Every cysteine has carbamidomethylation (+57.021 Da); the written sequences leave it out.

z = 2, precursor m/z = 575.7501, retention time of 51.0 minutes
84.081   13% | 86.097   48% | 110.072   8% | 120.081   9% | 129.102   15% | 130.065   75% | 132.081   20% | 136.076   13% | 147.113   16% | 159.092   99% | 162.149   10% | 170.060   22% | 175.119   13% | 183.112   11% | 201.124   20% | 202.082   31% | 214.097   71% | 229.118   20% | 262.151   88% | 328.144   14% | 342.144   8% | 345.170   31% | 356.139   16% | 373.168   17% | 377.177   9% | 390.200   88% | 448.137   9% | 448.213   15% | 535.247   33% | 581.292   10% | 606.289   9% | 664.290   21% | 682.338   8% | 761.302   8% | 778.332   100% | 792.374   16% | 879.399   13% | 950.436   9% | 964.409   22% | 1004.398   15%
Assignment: WWNESADSR (prob. 99%)
Calculated mass: 1149.4839 Da
Mass error: +1.5 ppm
Matched intensity: 42%
Neutral mass: 1149.486 Da
Order not fixed by the main ion series: none
Annotated peaks: 175.119 y1; 262.151 y2; 377.177 y3; 448.213 y4; 535.247 y5; 664.290 y6; 778.332 y7; 964.409 y8; 373.168 b2; 761.302 y7-NH3; 345.170 a2; 159.092 Imm-W

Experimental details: Sample species: Homo sapiens. Conditions of this sample: material: peripheral blood mononuclear cell nuclear extract; treatment: none (nuclear proteome); extract: nuclear extract, FASP digest; method: label-free, SAX fractionation; fraction: SAX pH 5. Fragmentation by HCD.